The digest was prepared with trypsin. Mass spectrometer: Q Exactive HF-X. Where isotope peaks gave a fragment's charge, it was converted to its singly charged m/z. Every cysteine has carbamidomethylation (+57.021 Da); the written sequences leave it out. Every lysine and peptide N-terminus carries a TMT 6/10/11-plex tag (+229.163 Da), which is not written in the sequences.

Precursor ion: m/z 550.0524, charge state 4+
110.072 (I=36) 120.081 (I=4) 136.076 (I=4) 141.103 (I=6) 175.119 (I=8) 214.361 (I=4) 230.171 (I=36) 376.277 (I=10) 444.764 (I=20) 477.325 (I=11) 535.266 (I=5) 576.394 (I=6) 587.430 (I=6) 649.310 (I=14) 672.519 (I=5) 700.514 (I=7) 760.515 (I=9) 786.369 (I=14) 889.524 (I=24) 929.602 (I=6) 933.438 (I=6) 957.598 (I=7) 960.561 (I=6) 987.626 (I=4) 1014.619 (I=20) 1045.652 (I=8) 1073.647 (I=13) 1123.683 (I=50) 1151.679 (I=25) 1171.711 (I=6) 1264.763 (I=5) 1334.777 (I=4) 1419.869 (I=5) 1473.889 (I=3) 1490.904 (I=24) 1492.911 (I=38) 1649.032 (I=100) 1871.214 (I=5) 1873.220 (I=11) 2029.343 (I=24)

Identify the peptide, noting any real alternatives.
KLPCGHLFHNSCLR
Probability correct: 99%

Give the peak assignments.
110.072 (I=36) [Imm-H] 120.081 (I=4) [Imm-F] 136.076 (I=4) [?] 141.103 (I=6) [?] 175.119 (I=8) [y1] 214.361 (I=4) [?] 230.171 (I=36) [whole tag] 376.277 (I=10) [?] 444.764 (I=20) [?] 477.325 (I=11) [?] 535.266 (I=5) [y4] 576.394 (I=6) [?] 587.430 (I=6) [b1] 649.310 (I=14) [y5] 672.519 (I=5) [a2] 700.514 (I=7) [b2] 760.515 (I=9) [?] 786.369 (I=14) [y6] 889.524 (I=24) [?] 929.602 (I=6) [a4] 933.438 (I=6) [y7] 957.598 (I=7) [b4] 960.561 (I=6) [?] 987.626 (I=4) [?] 1014.619 (I=20) [b5] 1045.652 (I=8) [?] 1073.647 (I=13) [?] 1123.683 (I=50) [a6] 1151.679 (I=25) [b6] 1171.711 (I=6) [?] 1264.763 (I=5) [b7] 1334.777 (I=4) [?] 1419.869 (I=5) [?] 1473.889 (I=3) [?] 1490.904 (I=24) [?] 1492.911 (I=38) [?] 1649.032 (I=100) [?] 1871.214 (I=5) [?] 1873.220 (I=11) [?] 2029.343 (I=24) [?]